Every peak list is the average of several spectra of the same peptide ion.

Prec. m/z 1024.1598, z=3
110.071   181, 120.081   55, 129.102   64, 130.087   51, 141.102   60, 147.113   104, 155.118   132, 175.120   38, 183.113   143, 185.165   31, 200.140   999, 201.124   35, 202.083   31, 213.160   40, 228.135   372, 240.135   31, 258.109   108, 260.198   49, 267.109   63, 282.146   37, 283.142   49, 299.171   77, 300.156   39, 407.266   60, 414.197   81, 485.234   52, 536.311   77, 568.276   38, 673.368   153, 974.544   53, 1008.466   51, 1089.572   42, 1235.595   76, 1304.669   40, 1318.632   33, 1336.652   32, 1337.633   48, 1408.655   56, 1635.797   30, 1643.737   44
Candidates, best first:
* NIADAVNSVLTDTIADMSQDTSIHEFIK, carrying a sodium ion in place of a proton (+21.982 Da) at an undetermined site (very high)
Source protein: Uncharacterized lipoprotein YajG (yajG, P0ADA5); Residues: 161-188
Fragment ions: 147.113 y(1) +K, 260.198 y(2) +I, 407.266 y(3) +F, 536.311 y(4) +E, 673.368 y(5) +H, 974.544 y(8) +TSI, 1089.572 y(9) +D, 1304.669 y(11) +SQ, 1643.737 y(14) +AD[Cation:Na]M, 228.135 b(2) +NI, 299.171 b(3) +A, 414.197 b(4) +D, 485.234 b(5) +A, 1635.797 b(16), 129.102 y(1)-H2O, 130.087 y(1)-NH3, 1235.595 y(22)-NH3^2+, 282.146 b(3)-NH3, 200.140 a(2), 183.113 int(SI-H2O), 185.165 int(VL-CO), 201.124 int(SI), 202.083 int(NS), 213.160 int(VL), 258.109 int(ADA), 267.109 int(HE), 300.156 int(IAD), 110.071 H immonium, 120.081 F immonium

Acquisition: Sampled organism(s): Escherichia coli. The data were collected using HCD fragmentation.